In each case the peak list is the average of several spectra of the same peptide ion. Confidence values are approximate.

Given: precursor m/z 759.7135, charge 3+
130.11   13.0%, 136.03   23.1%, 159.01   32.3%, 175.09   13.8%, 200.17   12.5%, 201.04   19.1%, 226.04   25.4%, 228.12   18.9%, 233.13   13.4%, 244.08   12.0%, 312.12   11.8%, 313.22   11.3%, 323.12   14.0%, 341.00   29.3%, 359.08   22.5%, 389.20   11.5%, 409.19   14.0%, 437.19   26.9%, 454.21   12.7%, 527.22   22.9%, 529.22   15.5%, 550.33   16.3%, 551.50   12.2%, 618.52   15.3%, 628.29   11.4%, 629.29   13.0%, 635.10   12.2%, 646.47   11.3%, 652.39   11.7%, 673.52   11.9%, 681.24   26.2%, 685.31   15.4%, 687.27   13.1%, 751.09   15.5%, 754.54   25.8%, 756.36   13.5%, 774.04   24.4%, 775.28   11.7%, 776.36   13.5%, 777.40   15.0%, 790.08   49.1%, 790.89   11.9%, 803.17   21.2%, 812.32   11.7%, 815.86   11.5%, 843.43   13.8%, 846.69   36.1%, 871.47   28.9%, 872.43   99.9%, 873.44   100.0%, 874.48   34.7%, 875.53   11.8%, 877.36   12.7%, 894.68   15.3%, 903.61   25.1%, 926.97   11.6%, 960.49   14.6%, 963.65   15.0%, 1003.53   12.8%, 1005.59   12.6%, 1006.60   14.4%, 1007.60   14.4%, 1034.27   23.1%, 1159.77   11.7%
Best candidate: ENDINIAFNQLEVHLHNEK
Assignment confidence: 99%
Mods: none | Molecular formula: C99H153N29O33 | Explained intensity: 27% | Bonds covered: 9 of 18 | Protein: Mechanosensitive channel MscK (mscK, P77338) | Taxon: Escherichia coli | Order taken from the database: E1-N2, F8-L11, E12-V13, H14-L15, H16-K19
Fragment assignments:
* 790.08 = y13^2
* 846.69 = y14^2
* 681.24 = b6-H2O or y11^2
* 754.54 = y12^2
* 226.04 = b2-H2O
* 903.61 = y15^2
* 527.22 = y4
* 359.08 = b3
* 751.09 = b13^2
* 777.40 = y6
* 960.49 = y16^2
* 130.11 = y1-NH3
* 454.21 = b4-H2O or y11^3
* 1005.59 = y8
* 244.08 = b2
* 389.20 = y6^2

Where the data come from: The sample is from Escherichia coli. Which fragmentation method? HCD. Fragments were measured at unit resolution, so match them within 0.5 m/z.